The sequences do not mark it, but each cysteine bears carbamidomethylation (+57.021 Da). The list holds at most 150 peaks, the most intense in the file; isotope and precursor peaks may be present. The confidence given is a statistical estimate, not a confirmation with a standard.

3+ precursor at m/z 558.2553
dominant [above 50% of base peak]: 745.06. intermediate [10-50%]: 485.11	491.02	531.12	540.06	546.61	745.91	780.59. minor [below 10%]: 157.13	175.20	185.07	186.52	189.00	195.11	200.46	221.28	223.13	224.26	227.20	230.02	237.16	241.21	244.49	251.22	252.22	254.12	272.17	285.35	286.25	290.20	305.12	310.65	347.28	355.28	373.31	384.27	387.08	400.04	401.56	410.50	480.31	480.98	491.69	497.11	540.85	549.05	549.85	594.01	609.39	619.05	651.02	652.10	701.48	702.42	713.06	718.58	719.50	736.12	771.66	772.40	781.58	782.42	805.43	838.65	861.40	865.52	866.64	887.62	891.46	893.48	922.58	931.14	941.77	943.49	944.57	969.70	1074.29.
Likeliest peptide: LASTNDKGSM[Oxidation]AM[Oxidation]ESAK (prob. 99%)
Modified residues: oxidation on M10 and oxidation on M12
Monoisotopic mass: 1671.7444 Da
Error: -0.2 ppm
Backbone bonds with an ion: 6 of 15
Protein match: Estrogen receptor (ESR1, P03372)
Protein's organism: Homo sapiens
Marked peaks: 594.01 is y11++; 651.02 is y12++; 701.48 is y13++; 745.06 is y14++; 497.11 is y14+++; 780.59 is y15++; 185.07 is b2; 546.61 is b11++; 782.42 is y7-NH3; 491.02 is y14-H2O+++

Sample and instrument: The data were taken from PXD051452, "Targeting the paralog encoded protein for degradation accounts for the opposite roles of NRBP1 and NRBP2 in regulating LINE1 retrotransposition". The sample is from Homo sapiens. Sample conditions: strain: MCF-7; material: cells; extract: immunoprecipitate, in-gel trypsin digest. The peptides come from proteins digested with trypsin. Fragment masses are of low resolution, good to about 0.5 m/z.